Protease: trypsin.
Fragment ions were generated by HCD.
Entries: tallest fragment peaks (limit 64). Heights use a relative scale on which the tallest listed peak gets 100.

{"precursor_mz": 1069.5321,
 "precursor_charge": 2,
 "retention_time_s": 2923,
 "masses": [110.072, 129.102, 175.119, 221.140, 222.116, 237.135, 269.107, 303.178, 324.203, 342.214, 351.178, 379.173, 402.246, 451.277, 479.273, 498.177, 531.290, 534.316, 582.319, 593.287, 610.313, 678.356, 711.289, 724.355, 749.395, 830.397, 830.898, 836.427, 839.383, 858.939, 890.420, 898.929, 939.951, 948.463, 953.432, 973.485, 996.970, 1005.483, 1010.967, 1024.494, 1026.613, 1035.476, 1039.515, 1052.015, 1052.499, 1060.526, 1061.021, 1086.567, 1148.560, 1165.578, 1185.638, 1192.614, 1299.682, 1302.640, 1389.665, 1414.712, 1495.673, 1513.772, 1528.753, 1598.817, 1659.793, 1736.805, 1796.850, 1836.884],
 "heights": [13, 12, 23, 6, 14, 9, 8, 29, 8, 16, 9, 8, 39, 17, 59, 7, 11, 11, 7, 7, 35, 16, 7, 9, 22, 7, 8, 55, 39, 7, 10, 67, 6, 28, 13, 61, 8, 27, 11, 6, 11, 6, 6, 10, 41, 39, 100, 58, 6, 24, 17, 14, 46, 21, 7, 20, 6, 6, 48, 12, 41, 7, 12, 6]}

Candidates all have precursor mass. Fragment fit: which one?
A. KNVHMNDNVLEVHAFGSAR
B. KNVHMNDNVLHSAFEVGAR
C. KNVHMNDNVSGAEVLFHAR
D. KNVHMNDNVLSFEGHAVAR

B
Ion matches (b and y): 21 for A, 30 for B, 20 for C and 21 for D.

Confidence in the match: firm
Fragment assignments:
* 1061.021 = precursor-NH3++
* 898.929 = y16++
* 973.485 = y9+
* 479.273 = b4+
* 1086.567 = y10+
* 836.427 = y8+
* 1528.753 = y14+
* 1299.682 = y12+
* 1052.499 = b9+
* 1659.793 = y15+
* 839.383 = b7+
* 1060.526 = precursor-H2O++
* 402.246 = y4+
* 610.313 = b5+
* 303.178 = y3+
* 948.463 = y17++
* 1005.483 = y18++
* 1165.578 = b10+
* 175.119 = y1+
* 749.395 = y7+
* 1302.640 = b11+
* 1414.712 = y13+
* 451.277 = a4+
* 1185.638 = y11+
* 342.214 = b3+
* 678.356 = y6+
* 110.072 = H immonium
* 953.432 = b8+
* 1796.850 = y16+
* 531.290 = y5+
* 890.420 = y16-NH3++
* 724.355 = b6+
* 237.135 = VH internal
* 351.178 = NVH internal
* 830.898 = y15++ iso1
* 324.203 = b3-H2O+
* 996.970 = y18-NH3++
* 269.107 = HM internal
* 498.177 = HMND internal
* 830.397 = y15++
* 582.319 = a5+
* 1389.665 = b12+
* 593.287 = b5-NH3+
* 1736.805 = b15+
* 939.951 = y17-NH3++
* 1035.476 = b9-NH3+
* 1024.494 = a9+
* 1148.560 = b10-NH3+